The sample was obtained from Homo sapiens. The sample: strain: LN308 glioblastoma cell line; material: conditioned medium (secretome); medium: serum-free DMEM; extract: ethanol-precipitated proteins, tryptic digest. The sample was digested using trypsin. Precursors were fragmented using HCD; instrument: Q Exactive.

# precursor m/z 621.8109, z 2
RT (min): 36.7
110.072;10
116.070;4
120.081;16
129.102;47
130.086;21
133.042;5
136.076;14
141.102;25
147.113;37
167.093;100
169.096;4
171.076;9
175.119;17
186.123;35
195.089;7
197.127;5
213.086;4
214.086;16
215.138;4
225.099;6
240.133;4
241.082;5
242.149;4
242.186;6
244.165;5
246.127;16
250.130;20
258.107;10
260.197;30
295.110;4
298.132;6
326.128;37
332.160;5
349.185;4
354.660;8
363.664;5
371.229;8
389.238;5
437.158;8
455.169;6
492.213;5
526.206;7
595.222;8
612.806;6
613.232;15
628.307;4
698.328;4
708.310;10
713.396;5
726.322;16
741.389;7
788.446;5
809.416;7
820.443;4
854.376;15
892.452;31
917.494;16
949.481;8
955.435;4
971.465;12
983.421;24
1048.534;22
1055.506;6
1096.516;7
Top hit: H[Carbamidomethyl]MEASLQELK, 80%; or [Carbamidomethyl]-HMEASLQELK, 10%
The peaks do not settle the modification site.
Protein: Insulin-like growth factor-binding protein 5 (IGFBP5, P24593)
Position in protein: 195-204
Precursor neutral mass: 1241.607 Da
Assigned peaks for the first candidate:
  147.113 y(1)
  260.197 y(2)
  389.238 y(3)
  788.446 y(7)
  917.494 y(8)
  1048.534 y(9)
  326.128 b(2)
  455.169 b(3)
  526.206 b(4)
  613.232 b(5)
  726.322 b(6)
  363.664 b(6)++
  854.376 b(7)
  983.421 b(8)
  492.213 b(8)++
  1096.516 b(9)
  129.102 y(1)-H2O
  130.086 y(1)-NH3
  242.186 y(2)-H2O
  371.229 y(3)-H2O
  437.158 b(3)-H2O
  595.222 b(5)-H2O
  708.310 b(6)-H2O
  354.660 b(6)-H2O++
  167.093 a(1)
  298.132 a(2)
  698.328 a(6)
  612.806 p-H2O++
  242.149 internal LQ
  258.107 internal QE
  110.072 imm H